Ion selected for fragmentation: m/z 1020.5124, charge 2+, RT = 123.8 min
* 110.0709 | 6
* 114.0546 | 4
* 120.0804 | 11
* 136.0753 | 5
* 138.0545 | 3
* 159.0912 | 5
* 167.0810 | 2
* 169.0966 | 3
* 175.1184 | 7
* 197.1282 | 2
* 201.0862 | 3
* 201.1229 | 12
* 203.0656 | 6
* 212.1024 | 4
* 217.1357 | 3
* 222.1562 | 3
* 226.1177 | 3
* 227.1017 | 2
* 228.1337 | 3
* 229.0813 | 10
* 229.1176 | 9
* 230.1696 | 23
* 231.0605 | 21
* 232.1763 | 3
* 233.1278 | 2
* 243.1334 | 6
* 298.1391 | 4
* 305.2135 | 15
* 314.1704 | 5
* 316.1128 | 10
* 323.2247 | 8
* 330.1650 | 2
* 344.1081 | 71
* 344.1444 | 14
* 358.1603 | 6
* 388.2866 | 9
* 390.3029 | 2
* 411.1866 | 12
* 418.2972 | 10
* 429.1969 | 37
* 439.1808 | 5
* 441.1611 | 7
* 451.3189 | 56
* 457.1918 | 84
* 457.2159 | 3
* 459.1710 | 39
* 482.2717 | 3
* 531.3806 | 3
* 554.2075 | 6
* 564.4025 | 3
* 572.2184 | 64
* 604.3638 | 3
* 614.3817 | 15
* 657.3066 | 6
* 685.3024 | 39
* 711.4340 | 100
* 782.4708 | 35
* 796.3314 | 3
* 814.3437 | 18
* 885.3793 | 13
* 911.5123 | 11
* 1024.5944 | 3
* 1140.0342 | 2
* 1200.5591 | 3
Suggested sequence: (ac)-ADDIDIEAMLEAPYK(tmtpro)
Reliability: 0.99
Other possibilities: none close
Theoretical neutral mass: 2039.0094 Da | Precursor mass error: +0.4 ppm | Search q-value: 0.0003 | Protein: RNA-binding protein 39 (Rbm39, Q8VH51) | Neutral mass: 2039.010 Da
Peaks accounted for: 451.3189: y1, 614.3817: y2, 711.4340: y3, 782.4708: y4, 911.5123: y5, 1024.5944: y6, 114.0546: b1, 229.0813: b2, 344.1081: b3, 457.1918: b4, 572.2184: b5, 685.3024: b6, 814.3437: b7, 885.3793: b8, 439.1808: b4-H2O, 554.2075: b5-H2O, 796.3314: b7-H2O, 201.0862: a2, 316.1128: a3, 429.1969: a4, 657.3066: a6, 169.0966: int. AP, 201.1229: int. DI-CO, 203.0656: int. DD-CO, 229.1176: int. DI, 231.0605: int. DD, 243.1334: int. IE, 298.1391: int. EAP, 314.1704: int. IEA, 344.1444: int. DDI, 358.1603: int. DIE, 459.1710: int. DDID, 136.0753: imm. Y, 305.2135: whole tag

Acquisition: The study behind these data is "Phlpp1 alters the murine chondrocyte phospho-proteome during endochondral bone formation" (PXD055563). This sample is of Mus musculus origin. Sample details: material: chondrocytes; extract: total protein (unenriched); fraction: 02. Digest: trypsin. Instrument of acquisition: Orbitrap Fusion Lumos.